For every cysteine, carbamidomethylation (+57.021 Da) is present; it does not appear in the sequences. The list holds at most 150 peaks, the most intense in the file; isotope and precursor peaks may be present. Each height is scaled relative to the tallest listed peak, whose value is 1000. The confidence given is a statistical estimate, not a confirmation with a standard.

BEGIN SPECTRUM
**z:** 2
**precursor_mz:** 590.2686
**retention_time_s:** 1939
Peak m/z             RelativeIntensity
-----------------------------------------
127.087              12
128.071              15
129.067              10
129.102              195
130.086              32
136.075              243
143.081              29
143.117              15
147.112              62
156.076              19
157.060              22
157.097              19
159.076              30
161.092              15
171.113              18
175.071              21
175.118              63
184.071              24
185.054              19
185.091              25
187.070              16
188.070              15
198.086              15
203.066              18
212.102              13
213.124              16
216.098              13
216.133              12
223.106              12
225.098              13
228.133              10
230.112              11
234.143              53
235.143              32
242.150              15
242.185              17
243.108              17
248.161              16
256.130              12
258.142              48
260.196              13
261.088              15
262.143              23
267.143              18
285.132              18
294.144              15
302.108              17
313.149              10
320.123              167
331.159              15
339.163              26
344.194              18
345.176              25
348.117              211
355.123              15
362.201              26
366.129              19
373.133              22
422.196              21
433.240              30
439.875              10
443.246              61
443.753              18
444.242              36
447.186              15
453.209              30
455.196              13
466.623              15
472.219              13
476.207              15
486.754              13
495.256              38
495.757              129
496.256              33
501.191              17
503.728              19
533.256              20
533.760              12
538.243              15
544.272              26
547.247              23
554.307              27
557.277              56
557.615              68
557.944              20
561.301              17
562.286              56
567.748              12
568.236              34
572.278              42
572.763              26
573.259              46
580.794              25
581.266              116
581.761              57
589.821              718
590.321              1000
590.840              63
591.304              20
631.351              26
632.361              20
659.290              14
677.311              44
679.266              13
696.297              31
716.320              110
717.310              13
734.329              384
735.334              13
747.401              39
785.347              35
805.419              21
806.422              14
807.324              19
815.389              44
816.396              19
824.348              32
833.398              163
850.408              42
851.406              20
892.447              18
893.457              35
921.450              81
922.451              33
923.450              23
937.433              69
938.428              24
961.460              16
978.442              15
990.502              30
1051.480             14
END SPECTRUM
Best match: QNLQQDYDR [99%]
Elemental formula: C48H74N16O19 | Mass error: -7.6 ppm | Intensity explained: 12% | Cleavages seen: 7 of 8 | Neutral mass: 1178.523 Da
Assigned peaks:
m/z 175.118: y1
m/z 453.209: y3
m/z 568.236: y4
m/z 696.297: y5
m/z 824.348: y6
m/z 937.433: y7
m/z 1051.480: y8
m/z 243.108: b2
m/z 679.266: y5-NH3
m/z 807.324: y6-NH3
m/z 225.098: b2-H2O
m/z 339.163: b3-NH3
m/z 581.266: prec-H2O++
m/z 136.075: imm. Y
m/z 938.428: y7 iso1

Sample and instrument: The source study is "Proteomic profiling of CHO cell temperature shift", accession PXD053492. This sample is of Cricetulus griseus origin. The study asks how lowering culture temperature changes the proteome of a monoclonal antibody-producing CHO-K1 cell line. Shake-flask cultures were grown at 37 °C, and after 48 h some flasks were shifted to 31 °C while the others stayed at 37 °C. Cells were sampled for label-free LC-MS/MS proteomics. Sample conditions: strain: CHO-K1 (monoclonal antibody producing); material: cells; medium: SFM-II; treatment: temperature shift to 31 °C. Digested with trypsin. For these measurements the instrument was Orbitrap Eclipse and fragmentation was done by HCD.